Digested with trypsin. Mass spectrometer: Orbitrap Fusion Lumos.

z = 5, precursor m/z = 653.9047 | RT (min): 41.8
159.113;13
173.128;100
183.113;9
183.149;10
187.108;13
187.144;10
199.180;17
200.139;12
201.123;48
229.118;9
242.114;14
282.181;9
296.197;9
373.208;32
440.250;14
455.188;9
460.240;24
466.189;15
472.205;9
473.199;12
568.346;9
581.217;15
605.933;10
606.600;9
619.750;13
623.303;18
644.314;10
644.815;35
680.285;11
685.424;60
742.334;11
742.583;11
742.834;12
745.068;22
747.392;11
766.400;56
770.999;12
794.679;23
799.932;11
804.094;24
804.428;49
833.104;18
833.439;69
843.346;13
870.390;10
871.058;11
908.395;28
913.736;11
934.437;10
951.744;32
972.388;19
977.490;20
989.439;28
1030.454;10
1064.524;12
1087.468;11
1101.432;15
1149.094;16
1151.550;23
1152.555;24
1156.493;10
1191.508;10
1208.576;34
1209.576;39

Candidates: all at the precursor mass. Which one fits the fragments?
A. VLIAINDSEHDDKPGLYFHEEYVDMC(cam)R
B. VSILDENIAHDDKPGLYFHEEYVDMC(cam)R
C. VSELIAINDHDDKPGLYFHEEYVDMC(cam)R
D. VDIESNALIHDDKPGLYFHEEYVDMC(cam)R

B
Totals of matched b and y ions: 11 for A, 17 for B, 12 for C and 11 for D.

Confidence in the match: confident, 99%
Peaks accounted for: a2+ at 159.113, b2+ at 187.108, b3-H2O+ at 282.181, y3+ at 466.189, int. LDEN at 472.205, y4+ at 581.217, y14+++ at 605.933, y9++ at 619.750, y5+ at 680.285, y18+++ at 770.999, y19+++ at 794.679, y6+ at 843.346, y21+++ at 870.390, y14++ at 908.395, y23+++ at 951.744, y7+ at 972.388, y24+++ at 989.439, y17++ at 1087.468, y8+ at 1101.432, y19++ at 1191.508